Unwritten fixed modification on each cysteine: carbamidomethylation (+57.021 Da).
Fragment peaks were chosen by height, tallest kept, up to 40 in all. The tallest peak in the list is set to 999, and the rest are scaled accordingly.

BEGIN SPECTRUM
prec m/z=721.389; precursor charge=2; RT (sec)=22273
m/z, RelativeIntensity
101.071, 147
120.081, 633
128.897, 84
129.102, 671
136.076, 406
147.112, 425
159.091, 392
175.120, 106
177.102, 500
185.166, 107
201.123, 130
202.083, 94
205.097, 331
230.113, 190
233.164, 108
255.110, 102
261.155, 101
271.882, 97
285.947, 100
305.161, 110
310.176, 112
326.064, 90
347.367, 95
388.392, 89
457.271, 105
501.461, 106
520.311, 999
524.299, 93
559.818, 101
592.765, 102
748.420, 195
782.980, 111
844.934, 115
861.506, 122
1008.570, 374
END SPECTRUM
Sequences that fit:
  GFTQFILDPIYK (99%)
Elemental formula: C71H104N14O18; Share of listed intensity explained: 68%; Protein: Tr-type G domain-containing protein (TRIADDRAFT_37398, B3RSP1); Protein positions: 258-269; Order taken from the database: G1-F2, T3-Q4, L7-D8, P9-I10
Peaks accounted for: {"101.071": "Imm-Q", "120.081": "Imm-F", "129.102": "y1-H2O", "136.076": "Imm-Y", "147.112": "y1", "177.102": "a2", "205.097": "b2", "230.113": "internal TQ", "310.176": "y2", "520.311": "y4", "559.818": "y9-H2O²⁺", "748.420": "y6", "861.506": "y7", "1008.570": "y8"}

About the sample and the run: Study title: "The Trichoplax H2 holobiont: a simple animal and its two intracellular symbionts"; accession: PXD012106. Source species: Trichoplax sp. H2. Proteins were cut into peptides with trypsin. Instrument: Q Exactive; fragmentation: HCD.